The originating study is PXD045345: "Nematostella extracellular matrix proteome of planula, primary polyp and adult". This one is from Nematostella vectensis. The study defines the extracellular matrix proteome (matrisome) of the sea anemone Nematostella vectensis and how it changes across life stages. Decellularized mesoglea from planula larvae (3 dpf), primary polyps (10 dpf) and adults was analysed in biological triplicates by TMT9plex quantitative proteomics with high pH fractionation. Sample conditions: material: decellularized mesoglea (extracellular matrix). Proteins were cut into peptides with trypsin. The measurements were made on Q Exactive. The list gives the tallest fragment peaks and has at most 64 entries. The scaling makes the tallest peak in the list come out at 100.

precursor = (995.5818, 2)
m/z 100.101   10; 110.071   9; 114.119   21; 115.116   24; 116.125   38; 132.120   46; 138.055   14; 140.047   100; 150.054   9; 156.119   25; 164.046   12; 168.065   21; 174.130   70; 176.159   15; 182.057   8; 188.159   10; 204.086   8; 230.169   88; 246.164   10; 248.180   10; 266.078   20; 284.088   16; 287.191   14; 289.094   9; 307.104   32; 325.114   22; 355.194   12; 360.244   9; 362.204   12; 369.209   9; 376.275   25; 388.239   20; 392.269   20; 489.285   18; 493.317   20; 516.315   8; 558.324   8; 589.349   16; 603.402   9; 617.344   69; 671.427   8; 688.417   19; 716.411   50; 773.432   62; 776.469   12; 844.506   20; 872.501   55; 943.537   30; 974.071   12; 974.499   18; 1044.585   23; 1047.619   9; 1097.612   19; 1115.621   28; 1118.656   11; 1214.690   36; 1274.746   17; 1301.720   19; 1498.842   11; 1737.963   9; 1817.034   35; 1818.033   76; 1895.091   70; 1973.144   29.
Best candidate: (tmt)-GTTQVGVATAVSP(ox)VTK(tmt)
Chance of being right: 25%
Annotated peaks: 376.275 y1; 776.469 y5; 1047.619 y8; 1118.656 y9; 1274.746 y11; 287.191 b1; 388.239 b2; 489.285 b3; 617.344 b4; 716.411 b5; 773.432 b6; 872.501 b7; 943.537 b8; 1044.585 b9; 1115.621 b10; 1214.690 b11; 1301.720 b12; 671.427 y4-H2O; 1097.612 b10-H2O; 360.244 a2; 589.349 a4; 688.417 a5; 844.506 a7; 230.169 cleaved tag